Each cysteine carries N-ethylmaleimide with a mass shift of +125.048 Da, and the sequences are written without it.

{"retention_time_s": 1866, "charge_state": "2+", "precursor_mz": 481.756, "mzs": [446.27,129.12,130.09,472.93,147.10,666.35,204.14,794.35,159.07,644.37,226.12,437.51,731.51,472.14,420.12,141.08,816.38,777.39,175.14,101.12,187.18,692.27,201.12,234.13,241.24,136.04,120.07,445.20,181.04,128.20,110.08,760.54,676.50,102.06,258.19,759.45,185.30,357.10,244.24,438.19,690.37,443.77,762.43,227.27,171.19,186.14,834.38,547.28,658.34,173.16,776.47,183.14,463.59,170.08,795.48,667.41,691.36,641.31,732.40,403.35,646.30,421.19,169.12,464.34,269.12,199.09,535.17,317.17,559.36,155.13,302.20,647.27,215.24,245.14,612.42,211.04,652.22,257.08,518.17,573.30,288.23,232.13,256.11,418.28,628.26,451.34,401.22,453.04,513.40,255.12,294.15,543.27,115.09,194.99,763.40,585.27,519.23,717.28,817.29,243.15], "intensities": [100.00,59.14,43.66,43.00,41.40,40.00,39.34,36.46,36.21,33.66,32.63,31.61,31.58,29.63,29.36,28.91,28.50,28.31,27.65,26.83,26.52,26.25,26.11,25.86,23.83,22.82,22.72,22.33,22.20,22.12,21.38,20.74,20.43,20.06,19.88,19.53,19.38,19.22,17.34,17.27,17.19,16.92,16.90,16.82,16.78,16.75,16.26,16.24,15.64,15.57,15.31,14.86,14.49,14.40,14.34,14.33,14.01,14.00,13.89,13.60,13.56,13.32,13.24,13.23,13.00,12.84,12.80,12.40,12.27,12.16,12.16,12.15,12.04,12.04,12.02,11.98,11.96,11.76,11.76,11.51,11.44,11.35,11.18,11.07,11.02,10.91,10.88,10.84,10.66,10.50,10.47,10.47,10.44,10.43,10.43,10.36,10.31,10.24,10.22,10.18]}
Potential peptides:
1) [+42.0106]-FRGDAGLGK (prob. 35%)
Explained peaks:
129.12	y1-18
472.93	prec-18^2+
147.10	y1
204.14	y2
816.38	b8
120.07	immonium F
445.20	y5
759.45	b7
403.35	b3
646.30	b6
317.17	y3
518.17	b4
628.26	b6-18
817.29	b8 iso1

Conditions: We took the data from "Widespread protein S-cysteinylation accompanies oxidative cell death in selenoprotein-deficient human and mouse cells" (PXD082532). Species listed for the study: Homo sapiens and Mus musculus. Sample details: extract: in-gel tryptic digest. The peptides come from proteins digested with trypsin. Recorded with HCD fragmentation (instrument: Orbitrap Fusion Lumos). MS2 resolution: low (0.5 m/z tolerance).